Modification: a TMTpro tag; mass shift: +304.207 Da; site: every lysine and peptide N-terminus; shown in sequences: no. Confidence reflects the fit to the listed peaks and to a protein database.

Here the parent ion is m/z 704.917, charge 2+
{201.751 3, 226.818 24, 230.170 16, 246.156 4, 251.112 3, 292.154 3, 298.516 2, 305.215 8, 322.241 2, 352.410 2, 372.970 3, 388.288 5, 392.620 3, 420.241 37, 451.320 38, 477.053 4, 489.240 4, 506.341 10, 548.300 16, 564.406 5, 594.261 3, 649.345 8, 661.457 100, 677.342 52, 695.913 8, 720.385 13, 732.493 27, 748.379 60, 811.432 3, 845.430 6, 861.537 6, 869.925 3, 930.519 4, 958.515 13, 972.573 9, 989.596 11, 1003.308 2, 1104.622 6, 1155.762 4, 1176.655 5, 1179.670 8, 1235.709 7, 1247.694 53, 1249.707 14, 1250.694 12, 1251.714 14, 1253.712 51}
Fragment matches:
661.457,y3
748.379,b4
677.342,b3
451.320,y1
420.241,b1
732.493,y4
548.300,b2
958.515,b6
720.385,a4
989.596,y6
972.573,y6-NH3
305.215,intact tag
649.345,a3
695.913,parent-H2O 2+
845.430,b5
861.537,y5
564.406,y2
930.519,a6
Peptide: DQEAPLK
Conf.: confident
Mods: only the fixed ones | Formula: C50[13C]14H107N11[15N]4O19 | Explained intensity: 61% | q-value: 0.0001 | Species: Bdellovibrio bacteriovorus | Observed mass: 1407.819 Da | Residues the ladder does not order: none

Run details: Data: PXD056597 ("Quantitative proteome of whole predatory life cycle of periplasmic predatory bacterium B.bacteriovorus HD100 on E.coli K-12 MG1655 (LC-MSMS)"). Sample from Bdellovibrio bacteriovorus HD100. Recorded for this sample: strain: HD100 and K-12 MG1655; material: cell pellet; genotype: wild type; medium: Ca/HEPES buffer. Cleavage enzyme: trypsin. The experiment used Orbitrap Fusion Lumos as its mass spectrometer.